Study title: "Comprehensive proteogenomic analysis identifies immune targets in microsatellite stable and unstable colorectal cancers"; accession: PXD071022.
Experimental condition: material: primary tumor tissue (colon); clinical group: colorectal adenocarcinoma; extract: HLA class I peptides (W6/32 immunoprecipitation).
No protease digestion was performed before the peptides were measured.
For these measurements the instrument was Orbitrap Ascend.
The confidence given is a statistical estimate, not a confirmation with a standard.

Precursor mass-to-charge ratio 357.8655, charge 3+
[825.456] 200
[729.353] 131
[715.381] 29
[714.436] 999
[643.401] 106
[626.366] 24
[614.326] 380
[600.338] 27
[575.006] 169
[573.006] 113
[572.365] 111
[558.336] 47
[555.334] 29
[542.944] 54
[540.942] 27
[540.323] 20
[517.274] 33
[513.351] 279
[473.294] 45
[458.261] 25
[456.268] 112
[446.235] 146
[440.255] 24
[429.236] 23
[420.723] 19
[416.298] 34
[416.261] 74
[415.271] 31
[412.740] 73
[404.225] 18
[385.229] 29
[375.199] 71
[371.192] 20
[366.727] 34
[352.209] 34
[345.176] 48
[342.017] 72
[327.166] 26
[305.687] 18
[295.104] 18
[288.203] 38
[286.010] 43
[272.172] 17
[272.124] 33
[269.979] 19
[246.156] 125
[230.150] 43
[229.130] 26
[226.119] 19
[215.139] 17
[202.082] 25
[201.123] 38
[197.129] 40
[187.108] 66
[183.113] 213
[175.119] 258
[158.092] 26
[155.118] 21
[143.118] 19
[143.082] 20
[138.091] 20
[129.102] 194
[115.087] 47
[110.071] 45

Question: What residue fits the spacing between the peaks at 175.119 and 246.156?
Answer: Subtraction gives 71.037, which matches the residue mass of alanine (A) (71.037).

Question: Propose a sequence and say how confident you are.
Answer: ITKDPAAEAR
Conf.: near certain
Other contenders: -

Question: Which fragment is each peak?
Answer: 158.09 is y1-NH3; 175.12 is y1; 197.13 is b2-H2O; 215.14 is b2; 229.13 is y2-NH3; 246.16 is y2; 272.12 is AAE internal; 327.17 is TKD-H2O internal; 345.18 is TKD internal; 375.20 is y3; 440.26 is b4-H2O; 446.24 is y4; 458.26 is b4; 517.27 is y5; 614.33 is y6; 729.35 is y7

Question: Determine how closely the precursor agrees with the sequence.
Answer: The calculated value is m/z 357.8646, and the resulting error is +2.5 ppm.

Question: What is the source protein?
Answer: Dolichyl-diphosphooligosaccharide--protein glycosyltransferase subunit 1 (RPN1, P04843), residues 463 to 472.